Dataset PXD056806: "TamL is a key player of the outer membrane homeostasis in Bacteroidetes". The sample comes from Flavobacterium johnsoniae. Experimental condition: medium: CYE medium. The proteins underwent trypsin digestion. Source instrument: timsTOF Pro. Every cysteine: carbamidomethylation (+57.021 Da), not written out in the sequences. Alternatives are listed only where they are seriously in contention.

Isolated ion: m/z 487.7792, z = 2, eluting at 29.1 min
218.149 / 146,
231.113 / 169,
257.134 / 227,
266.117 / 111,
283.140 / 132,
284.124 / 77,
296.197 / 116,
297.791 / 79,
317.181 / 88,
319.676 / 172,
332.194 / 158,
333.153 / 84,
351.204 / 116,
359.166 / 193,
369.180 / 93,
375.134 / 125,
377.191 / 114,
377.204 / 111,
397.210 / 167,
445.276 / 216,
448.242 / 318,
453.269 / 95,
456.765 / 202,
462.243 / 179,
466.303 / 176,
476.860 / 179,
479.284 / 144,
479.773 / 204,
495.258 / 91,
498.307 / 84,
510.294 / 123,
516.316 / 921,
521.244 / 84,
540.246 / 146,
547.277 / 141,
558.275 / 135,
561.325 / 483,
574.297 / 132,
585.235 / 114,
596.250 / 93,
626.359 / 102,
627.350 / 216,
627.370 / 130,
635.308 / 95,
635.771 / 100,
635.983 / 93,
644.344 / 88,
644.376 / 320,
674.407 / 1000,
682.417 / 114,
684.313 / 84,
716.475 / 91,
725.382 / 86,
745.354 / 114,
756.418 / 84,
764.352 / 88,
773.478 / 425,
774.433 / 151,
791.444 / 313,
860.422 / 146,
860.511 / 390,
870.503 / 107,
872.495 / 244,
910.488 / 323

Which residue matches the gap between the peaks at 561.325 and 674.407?
For a gap of 113.082, the match is leucine or isoleucine (L/I), with residue mass 113.084.

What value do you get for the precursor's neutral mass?
Take the m/z, subtract 1.00728, multiply what remains by 2, and you get 973.544 Da.

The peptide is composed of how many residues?
The peptide is 9 residues long.

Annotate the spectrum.
y3 = 377.204, y4 = 448.242, y5 = 561.325, y6 = 674.407, y7 = 773.478, y8 = 860.511, b3-H2O = 283.140, b3-NH3 = 284.124, b4-NH3 = 397.210, b5-NH3 = 510.294

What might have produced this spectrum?
NSVLLATEK
ID confidence: secure
Other contenders: none found

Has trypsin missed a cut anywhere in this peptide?
There are none.